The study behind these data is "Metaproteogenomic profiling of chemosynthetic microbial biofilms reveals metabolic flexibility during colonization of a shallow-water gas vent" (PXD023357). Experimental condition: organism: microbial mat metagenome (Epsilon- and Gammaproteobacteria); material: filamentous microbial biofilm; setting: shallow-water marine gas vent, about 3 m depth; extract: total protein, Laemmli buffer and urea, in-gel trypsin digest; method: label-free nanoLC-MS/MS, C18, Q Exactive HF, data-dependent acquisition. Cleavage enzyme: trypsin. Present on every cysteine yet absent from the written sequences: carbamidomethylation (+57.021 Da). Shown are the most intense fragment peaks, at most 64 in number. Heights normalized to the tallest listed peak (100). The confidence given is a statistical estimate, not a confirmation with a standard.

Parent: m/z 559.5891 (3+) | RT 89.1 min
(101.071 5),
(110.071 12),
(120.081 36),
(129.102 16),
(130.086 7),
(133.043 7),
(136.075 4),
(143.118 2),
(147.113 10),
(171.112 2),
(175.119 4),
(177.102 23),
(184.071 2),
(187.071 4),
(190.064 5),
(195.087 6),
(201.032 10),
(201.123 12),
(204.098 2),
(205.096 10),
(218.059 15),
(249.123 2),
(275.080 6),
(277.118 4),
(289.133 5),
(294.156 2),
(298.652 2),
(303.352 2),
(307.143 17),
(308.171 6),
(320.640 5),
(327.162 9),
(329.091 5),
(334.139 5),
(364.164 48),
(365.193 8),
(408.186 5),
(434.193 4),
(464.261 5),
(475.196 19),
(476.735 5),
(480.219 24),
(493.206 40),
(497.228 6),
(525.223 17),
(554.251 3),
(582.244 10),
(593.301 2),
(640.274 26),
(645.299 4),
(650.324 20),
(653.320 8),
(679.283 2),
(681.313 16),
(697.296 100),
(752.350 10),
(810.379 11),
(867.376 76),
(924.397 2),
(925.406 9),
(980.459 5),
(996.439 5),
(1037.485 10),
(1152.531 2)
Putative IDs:
1. GCGVHGIADIGFEGCK (0.99)
Mods: only the fixed ones
Explained intensity: 78%
Measured neutral mass: 1675.745 Da
Order not shown by the fragments: G1-C2, V4-I7
Fragment assignments: 110.071 (Imm-H); 120.081 (Imm-F); 129.102 (y1-18); 130.086 (y1-17); 133.043 (Imm-C(cam)); 143.118 (int. GI-28); 147.113 (y1); 171.112 (int. GI); 177.102 (int. GF-28); 187.071 (int. AD); 190.064 (a2); 195.087 (int. HG); 205.096 (int. GF); 218.059 (b2); 249.123 (int. FE-28); 275.080 (b3); 277.118 (int. FE); 289.133 (y2-18); 294.156 (int. GVH); 307.143 (y2); 308.171 (int. HGI); 320.640 (y5^2+); 334.139 (int. GFE); 364.164 (y3); 434.193 (b9^2+); 475.196 (y4-18); 493.206 (y4); 640.274 (y5); 653.320 (a7); 679.283 (y6-18); 681.313 (b7); 697.296 (y6); 752.350 (b8); 810.379 (y7); 867.376 (b9); 925.406 (y8); 980.459 (b10); 996.439 (y9); 1037.485 (b11)